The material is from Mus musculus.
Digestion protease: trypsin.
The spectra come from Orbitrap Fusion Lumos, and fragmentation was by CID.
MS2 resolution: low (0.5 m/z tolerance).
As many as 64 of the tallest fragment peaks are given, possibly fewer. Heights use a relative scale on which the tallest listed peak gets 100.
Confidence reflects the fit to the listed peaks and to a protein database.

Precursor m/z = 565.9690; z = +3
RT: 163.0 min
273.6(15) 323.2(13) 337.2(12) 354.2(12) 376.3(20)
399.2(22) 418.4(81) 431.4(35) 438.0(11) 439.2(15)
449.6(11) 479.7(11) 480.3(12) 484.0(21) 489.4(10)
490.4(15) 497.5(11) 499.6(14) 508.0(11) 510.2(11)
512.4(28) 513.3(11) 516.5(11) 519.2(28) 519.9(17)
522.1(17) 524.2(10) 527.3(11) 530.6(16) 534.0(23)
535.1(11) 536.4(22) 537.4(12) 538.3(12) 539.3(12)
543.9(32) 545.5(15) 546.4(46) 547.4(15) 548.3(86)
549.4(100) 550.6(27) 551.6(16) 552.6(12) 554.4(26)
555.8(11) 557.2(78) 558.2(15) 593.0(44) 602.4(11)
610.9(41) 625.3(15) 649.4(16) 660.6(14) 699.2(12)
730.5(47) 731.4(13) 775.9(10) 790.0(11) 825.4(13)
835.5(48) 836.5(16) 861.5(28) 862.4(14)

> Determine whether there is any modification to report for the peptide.
Yes, it has a TMT 6/10/11-plex tag on the N-terminus.

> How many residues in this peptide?
Its length is 13 residues.

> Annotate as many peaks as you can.
399.2 (y3 +DQH), 512.4 (y4 +L), 625.3 (y5 +I), 835.5 (y7 +PL), 418.4 (y7^2+), 484.0 (y8^2+ +M), 602.4 (b4), 730.5 (b5 +Q), 861.5 (b6 +M), 431.4 (b6^2+), 536.4 (b8^2+ +PL), 593.0 (b9^2+ +I), 649.4 (b10^2+ +L), 513.3 (y4 M+1), 731.4 (b5 M+1), 836.5 (y7 M+1), 862.4 (b6 M+1)

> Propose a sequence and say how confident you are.
(tmt)-VDSAQMPLILDQH - 0.99

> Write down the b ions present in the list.
b4, b5, b6, b8, b9 and b10.

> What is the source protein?
Alpha-sarcoglycan (Sgca, P82350), residues 375 to 387.

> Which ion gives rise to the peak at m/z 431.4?
m/z 431.4, ion b6^2+, the first 6 residues (VDSAQM), charge 2+.

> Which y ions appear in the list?
y3, y4, y5, y7 and y8.